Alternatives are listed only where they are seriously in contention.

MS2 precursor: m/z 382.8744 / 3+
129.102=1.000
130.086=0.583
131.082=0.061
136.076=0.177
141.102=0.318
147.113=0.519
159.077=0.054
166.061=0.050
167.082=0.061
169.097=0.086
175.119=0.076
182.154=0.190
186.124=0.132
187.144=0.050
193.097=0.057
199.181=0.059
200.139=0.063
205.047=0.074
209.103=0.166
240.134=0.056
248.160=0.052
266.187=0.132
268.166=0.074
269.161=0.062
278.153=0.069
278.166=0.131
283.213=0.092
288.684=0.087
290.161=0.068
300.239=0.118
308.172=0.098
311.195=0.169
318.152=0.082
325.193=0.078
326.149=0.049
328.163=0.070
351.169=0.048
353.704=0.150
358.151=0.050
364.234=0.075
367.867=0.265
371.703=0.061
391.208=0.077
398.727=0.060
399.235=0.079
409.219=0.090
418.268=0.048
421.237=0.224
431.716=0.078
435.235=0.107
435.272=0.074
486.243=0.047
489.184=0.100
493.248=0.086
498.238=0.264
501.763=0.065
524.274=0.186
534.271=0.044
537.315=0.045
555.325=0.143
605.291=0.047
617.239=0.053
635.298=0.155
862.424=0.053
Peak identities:
| m/z | ion |
|---|---|
| 129.102 | y1-H2O+ |
| 130.086 | y1-NH3+ |
| 136.076 | Imm-Y |
| 147.113 | y1+ |
| 268.166 | b2-NH3+ |
| 278.153 | y2+ |
| 308.172 | int. IHG |
| 318.152 | y5++ |
| 325.193 | b5++ |
| 353.704 | b6++ |
| 358.151 | int. HGY |
| 399.235 | b3+ |
| 431.716 | y7++ |
| 435.235 | b7++ |
| 498.238 | y4+ |
| 524.274 | y8++ |
| 635.298 | y5+ |
| 862.424 | y7+ |
Matches:
* VK(+57.02)NIHGYMK (0.85)
* anything else (0.15)
Formula: C51H83N15O13S; Calculated monoisotopic mass: 1145.6015 Da; Share of listed intensity explained: 47%; Backbone bonds with an ion: 8 of 8; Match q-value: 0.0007; Protein match: DNA repair protein RAD50 (RAD50, Q92878); Protein positions: 951-959; Species: Homo sapiens

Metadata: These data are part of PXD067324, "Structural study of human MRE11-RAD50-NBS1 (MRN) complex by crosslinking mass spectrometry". Organism of origin: Homo sapiens. The sample: material: purified recombinant MRN complex with ATM and DNA; strain: Expi293F (expression host); treatment: BS3 crosslinking with 80 bp dsDNA, ATP and ATM; extract: in-gel trypsin digest. Proteins were cut into peptides with trypsin. Note that the instrument was Orbitrap Exploris 480. Charge deconvolution was applied to those fragments whose charge was readable.